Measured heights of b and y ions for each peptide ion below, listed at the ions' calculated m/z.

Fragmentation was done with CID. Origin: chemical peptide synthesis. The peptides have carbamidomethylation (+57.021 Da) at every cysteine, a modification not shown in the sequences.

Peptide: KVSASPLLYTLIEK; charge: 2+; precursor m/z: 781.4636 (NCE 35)
228.171/20 "b2"
276.155/50 "y2"
315.203/30 "b3"
386.240/40 "b4"
389.239/60 "y3"
473.272/140 "b5"
496.805/10 "y8 2+"
502.324/60 "y4"
530.805/20 "b10 2+"
545.331/50 "y9 2+"
570.325/20 "b6"
587.348/20 "b11 2+"
588.847/30 "y10 2+"
603.371/120 "y5"
643.890/30 "b12 2+"
667.882/50 "y12 2+"
683.409/90 "b7"
708.411/80 "b13 2+"
717.416/80 "y13 2+"
766.435/230 "y6"
796.493/90 "b8"
879.519/140 "y7"
959.556/120 "b9"
992.603/60 "y8"
1060.604/70 "b10"
1089.655/999 "y9"
1173.688/150 "b11"
1176.688/420 "y10"
1247.725/160 "y11"
1286.772/190 "b12"
1334.757/879 "y12"
1415.814/120 "b13"
1433.825/290 "y13"

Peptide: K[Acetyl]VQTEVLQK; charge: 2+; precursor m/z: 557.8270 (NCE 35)
270.181/290 "b2"
275.171/70 "y2"
388.255/170 "y3"
398.240/140 "b3"
487.324/140 "y4"
499.287/40 "b4"
616.366/100 "y5"
628.330/60 "b5"
717.414/360 "y6"
727.398/110 "b6"
840.483/110 "b7"
845.473/999 "y7"
944.541/50 "y8"
968.541/150 "b8"

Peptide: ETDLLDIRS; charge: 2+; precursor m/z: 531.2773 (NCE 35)
231.098/20 "b2"
245.635/20 "y4 2+"
262.151/190 "y2"
346.124/30 "b3"
375.235/310 "y3"
416.232/30 "y7 2+"
459.209/80 "b4"
466.756/20 "y8 2+"
478.756/150 "b8 2+"
490.262/999 "y4"
572.293/90 "b5"
603.346/539 "y5"
687.320/70 "b6"
716.430/50 "y6"
800.404/40 "b7"
831.457/100 "y7"

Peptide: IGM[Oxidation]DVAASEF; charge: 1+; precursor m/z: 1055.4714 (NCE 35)
318.148/10 "b3"
433.175/100 "b4"
453.198/10 "y4"
524.235/60 "y5"
532.244/210 "b5"
603.281/270 "b6"
623.304/50 "y6"
674.318/609 "b7"
738.330/30 "y7"
761.350/250 "b8"
885.366/40 "y8"
890.392/999 "b9"
942.387/20 "y9"

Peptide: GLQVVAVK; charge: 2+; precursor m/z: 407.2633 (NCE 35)
147.113/90 "y1"
171.113/290 "b2"
246.181/90 "y2"
299.171/240 "b3"
317.218/180 "y3"
322.211/879 "y6 2+"
378.753/50 "y7 2+"
398.240/370 "b4"
416.287/170 "y4"
497.308/120 "b5"
515.355/649 "y5"
568.345/100 "b6"
643.414/999 "y6"
667.414/220 "b7"

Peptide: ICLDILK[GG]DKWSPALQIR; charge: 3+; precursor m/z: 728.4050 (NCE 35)
274.122/220 "b2"
288.203/10 "y2"
300.695/10 "y5 2+"
349.221/100 "y6 2+"
387.206/70 "b3"
392.737/40 "y7 2+"
416.262/40 "y3"
485.773/40 "b7 2+"
502.233/150 "b4"
529.346/90 "y4"
543.287/20 "b8 2+"
549.825/130 "y9 2+"
600.383/90 "y5"
607.334/320 "b9 2+"
615.317/200 "b5"
697.436/879 "y6"
700.374/569 "b10 2+"
743.890/270 "b11 2+"
784.468/779 "y7"
792.416/40 "b12 2+"
827.935/50 "b13 2+"
841.491/390 "y13 2+"
884.477/40 "b14 2+"
899.005/529 "y14 2+"
948.506/30 "b15 2+"
955.547/999 "y15 2+"
970.547/440 "y8"
1005.048/20 "b16 2+"
1035.562/190 "y16 2+"
1085.566/80 "b8"
1098.642/30 "y9"
1213.661/120 "b9"
1399.740/10 "b10"
1486.772/30 "b11"

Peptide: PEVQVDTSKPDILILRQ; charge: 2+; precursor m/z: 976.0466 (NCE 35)
303.178/20 "y2"
326.171/90 "b3"
416.262/90 "y3"
454.230/170 "b4"
484.300/10 "y8 2+"
529.346/100 "y4"
541.280/40 "b10 2+"
553.298/200 "b5"
591.864/20 "y10 2+"
642.430/200 "y5"
655.335/20 "b12 2+"
668.325/340 "b6"
699.901/40 "y12 2+"
711.877/10 "b13 2+"
749.435/90 "y13 2+"
755.514/829 "y6"
768.419/30 "b14 2+"
769.373/100 "b7"
813.465/210 "y14 2+"
824.961/50 "b15 2+"
856.405/130 "b8"
862.999/799 "y15 2+"
870.541/90 "y7"
903.012/739 "b16 2+"
927.520/130 "y16 2+"
967.594/999 "y8"
984.500/80 "b9"

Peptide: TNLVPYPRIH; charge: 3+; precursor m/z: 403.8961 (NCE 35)
213.135/30 "y3 2+"
216.098/200 "b2"
261.661/80 "y4 2+"
329.182/80 "b3"
343.193/20 "y5 2+"
391.719/999 "y6 2+"
428.250/30 "b4"
441.253/340 "y7 2+"
497.795/250 "y8 2+"
522.315/170 "y4"
525.303/30 "b5"
554.817/80 "y9 2+"
685.378/10 "y5"
782.431/100 "y6"

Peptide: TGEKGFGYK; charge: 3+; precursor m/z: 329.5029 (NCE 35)
147.113/20 "y1"
159.076/30 "b2"
257.637/20 "y4 2+"
286.147/40 "y5 2+"
288.119/30 "b3"
310.176/20 "y2"
310.656/110 "b6 2+"
350.195/30 "y6 2+"
367.198/90 "y3"
414.716/190 "y7 2+"
416.214/40 "b4"
420.698/60 "b8 2+"
443.227/999 "y8 2+"
473.235/10 "b5"
571.287/20 "y5"